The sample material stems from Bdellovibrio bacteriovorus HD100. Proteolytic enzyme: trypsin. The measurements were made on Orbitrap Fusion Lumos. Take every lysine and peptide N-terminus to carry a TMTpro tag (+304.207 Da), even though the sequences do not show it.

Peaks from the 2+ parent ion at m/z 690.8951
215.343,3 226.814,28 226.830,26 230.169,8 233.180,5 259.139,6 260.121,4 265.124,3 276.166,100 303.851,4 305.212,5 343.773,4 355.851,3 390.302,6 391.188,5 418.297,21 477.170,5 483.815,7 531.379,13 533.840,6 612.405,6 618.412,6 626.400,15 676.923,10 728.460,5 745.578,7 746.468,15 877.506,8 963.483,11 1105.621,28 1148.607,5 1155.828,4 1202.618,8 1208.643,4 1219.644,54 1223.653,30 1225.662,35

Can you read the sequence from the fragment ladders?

Precursor at m/z 690.8951 and 2+, hence neutral mass 1379.776 Da.

y series | from C-terminus | start H2O + H+ (19.018):
y2 276.166: +257.148 = a gap that may be R + T (this step gives no order)
y3 391.188: +115.022 = D
y(n) 963.483: +572.295 = a gap, left open
Beyond the last y ion, up to the whole peptide (MH+): 417.30 = L/I with the terminal +304.21

Reading from the N-terminal end, the b series starts at a proton (1.007):
b1 418.297: +417.290 = L/I with the terminal +304.21
b2 531.379: +113.082 = L/I
b3 618.412: +87.033 = S
b4 746.468: +128.056 = Q
b5 877.506: +131.038 = M
b7 1105.621: +228.115 = a gap that may be D + L/I, or E + V (this step gives no order)
The whole peptide (MH+ - H2O) lies 257.15 above the last b ion, matching a gap that may be R + T (this step gives no order)

Across the two ladders, b 877.506 to the complement of y 391.188: 113.10 = L/I

So far the sequence reads LLSQMLD[257.148 Da], with masses in place of the unread parts. Mass does not tell L from I, so L stands for either.

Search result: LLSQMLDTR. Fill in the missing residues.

257.148 = TR (calculated 257.149)
The whole peptide comes to 1379.777 Da, against 1379.776 measured.

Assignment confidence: confident, 99%
Peak identities: y2 = 276.17; b7 = 1105.62; b1 = 418.30; b4 = 746.47; b2 = 531.38; y8 = 963.48; b5 = 877.51; a1 = 390.30; y2-NH3 = 259.14; b3 = 618.41; b4-H2O = 728.46; y3 = 391.19; tag ion = 305.21